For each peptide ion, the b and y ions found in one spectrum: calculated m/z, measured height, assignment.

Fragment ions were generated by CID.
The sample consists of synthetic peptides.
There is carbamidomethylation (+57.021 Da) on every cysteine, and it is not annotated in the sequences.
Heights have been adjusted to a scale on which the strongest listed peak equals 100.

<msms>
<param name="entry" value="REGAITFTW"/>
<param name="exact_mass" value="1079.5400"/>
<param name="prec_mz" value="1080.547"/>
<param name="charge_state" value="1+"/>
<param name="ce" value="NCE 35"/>
<mz>306.1448 343.1725 414.2096 453.2133 527.2936 554.2609 628.3413 667.3450 738.3821 775.4097 795.4036 876.4574 924.4462</mz>
<rel>2 4 7 1 12 2 17 4 2 25 4 100 6</rel>
<ion>"y2" "b3" "b4" "y3" "b5" "y4" "b6" "y5" "y6" "b7" "y7" "b8" "y8"</ion>
</msms>

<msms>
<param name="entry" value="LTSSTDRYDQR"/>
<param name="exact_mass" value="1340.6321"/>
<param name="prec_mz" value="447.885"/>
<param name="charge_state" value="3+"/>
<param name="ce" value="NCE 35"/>
<mz>152.0924 175.1190 209.6059 215.1390 291.1375 302.1711 303.1775 369.1881 381.1931 389.2031 418.2045 426.7016 462.7247 477.2254 490.2508 520.2382 520.7414 564.2574 581.2678 584.2675 614.7812 737.3689 761.3788 852.3959 924.4421 953.4435 1167.5277</mz>
<rel>2 1 1 11 1 1 7 2 1 1 2 8 1 3 1 2 6 100 1 2 20 1 1 1 1 1 1</rel>
<ion>"y2^2+" "y1" "y3^2+" "b2" "y4^2+" "b3" "y2" "y5^2+" "b7^2+" "b4" "y3" "y6^2+" "b8^2+" "y7^2+" "b5" "b9^2+" "y8^2+" "y9^2+" "y4" "b10^2+" "y10^2+" "y5" "b7" "y6" "b8" "y7" "b10"</ion>
</msms>

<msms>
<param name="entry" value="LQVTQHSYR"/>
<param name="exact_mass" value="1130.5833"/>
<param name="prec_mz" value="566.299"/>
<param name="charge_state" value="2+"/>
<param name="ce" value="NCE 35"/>
<mz>175.1190 242.1499 281.6403 338.1823 341.2183 345.6695 354.1954 396.1934 425.2143 442.2660 445.7276 479.2431 509.7569 562.2732 570.3246 690.3318 707.3835 791.3795 794.4155 890.4479 957.4789 1018.5065</mz>
<rel>2 39 1 7 11 1 1 3 20 3 38 1 19 8 1 20 10 70 5 100 3 1</rel>
<ion>"y1" "b2" "y4^2+" "y2" "b3" "y5^2+" "b6^2+" "y6^2+" "y3" "b4" "y7^2+" "b8^2+" "y8^2+" "y4" "b5" "y5" "b6" "y6" "b7" "y7" "b8" "y8"</ion>
</msms>

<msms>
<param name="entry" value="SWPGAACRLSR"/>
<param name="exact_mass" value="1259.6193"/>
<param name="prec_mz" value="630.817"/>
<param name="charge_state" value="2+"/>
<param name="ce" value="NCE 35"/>
<mz>175.1190 262.1510 274.1186 346.1870 371.1714 375.2350 417.2242 428.1928 494.2613 499.2299 500.2451 531.3362 543.7611 570.2671 587.3009 691.3668 730.2977 762.4039 833.4410 886.3988 890.4625 987.5153 999.4829 1086.5149 1173.5946</mz>
<rel>1 12 8 1 6 5 6 7 100 6 7 5 3 3 15 2 2 7 1 5 5 11 9 15 1</rel>
<ion>"y1" "y2" "b2" "y5^2+" "b3" "y3" "y7^2+" "b4" "y9^2+" "b5" "b9^2+" "y4" "b10^2+" "b6" "y10^2+" "y5" "b7" "y6" "y7" "b8" "y8" "y9" "b9" "b10" "y10"</ion>
</msms>

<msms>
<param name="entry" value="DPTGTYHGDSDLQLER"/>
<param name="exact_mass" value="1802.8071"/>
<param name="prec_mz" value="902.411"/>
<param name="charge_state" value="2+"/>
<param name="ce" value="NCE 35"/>
<mz>304.1616 314.1347 371.1561 415.1774 417.2456 472.2038 488.2407 516.2068 516.7515 545.3042 585.2809 630.2624 635.2672 658.3882 666.8126 694.2917 717.3364 745.8472 750.8337 772.3260 773.4152 796.3710 815.3550 829.3475 844.8973 860.4472 944.3745 975.4742 1031.4065 1032.4956 1146.4335 1169.5546 1259.5175 1332.6179 1387.5760 1433.6655 1490.6870 1500.6602 1591.7347 1629.7028</mz>
<rel>1 1 1 1 1 1 1 1 1 1 2 1 1 9 1 1 1 8 1 4 2 12 1 3 100 8 3 2 3 14 5 10 1 3 1 1 1 1 1 1</rel>
<ion>"y2" "b3" "b4" "b8^2+" "y3" "b5" "y8^2+" "b10^2+" "y9^2+" "y4" "y10^2+" "b12^2+" "b6" "y5" "y11^2+" "b13^2+" "y12^2+" "y13^2+" "b14^2+" "b7" "y6" "y14^2+" "b15^2+" "b8" "y15^2+" "y7" "b9" "y8" "b10" "y9" "b11" "y10" "b12" "y11" "b13" "y12" "y13" "b14" "y14" "b15"</ion>
</msms>

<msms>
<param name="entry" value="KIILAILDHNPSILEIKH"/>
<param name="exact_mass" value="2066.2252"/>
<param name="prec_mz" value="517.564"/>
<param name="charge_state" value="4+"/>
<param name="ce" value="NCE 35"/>
<mz>156.0768 176.1043 178.1388 199.1315 242.1863 251.4937 263.6528 270.1994 280.5044 284.1717 312.8553 320.1949 355.2704 376.7369 377.9010 383.2835 396.5559 397.2558 410.2519 420.2529 434.8982 439.2626 468.3544 468.7793 472.5929 509.3264 510.2876 526.2984 539.3915 557.6662 566.3478 571.6613 594.3302 595.3608 609.3560 614.8743 638.0592 639.3824 651.8437 652.4756 658.3903 708.3857 714.9323 752.4665 764.9277 765.5597 771.4743 800.4463 835.9956 839.4985 856.9883 880.5866 892.5377 936.5513 956.5851 1017.6455 1050.5942 1131.6885 1187.6531 1228.7412 1302.6801 1415.7642 1428.8573</mz>
<rel>47 1 1 18 14 2 3 4 2 19 5 53 9 11 2 11 22 49 3 4 19 18 28 19 35 82 9 50 38 17 44 26 52 14 100 10 13 78 50 82 85 77 77 23 13 24 21 48 14 5 51 18 19 8 1 1 3 1 2 1 1 1 1</rel>
<ion>"y1" "y4^3+" "b3^2+" "y3^2+" "b2" "y6^3+" "y4^2+" "b5^2+" "y7^3+" "y2" "y8^3+" "y5^2+" "b3" "y6^2+" "b10^3+" "b7^2+" "y10^3+" "y3" "b11^3+" "y7^2+" "y11^3+" "b12^3+" "b4" "y8^2+" "y12^3+" "b9^2+" "y13^3+" "y4" "b5" "b15^3+" "b10^2+" "y15^3+" "y10^2+" "b16^3+" "y16^3+" "b11^2+" "b17^3+" "y5" "y11^2+" "b6" "b12^2+" "y12^2+" "b13^2+" "y6" "y13^2+" "b7" "b14^2+" "y14^2+" "b15^2+" "y7" "y15^2+" "b8" "b16^2+" "y8" "b17^2+" "b9" "y9" "b10" "y10" "b11" "y11" "y12" "b13"</ion>
</msms>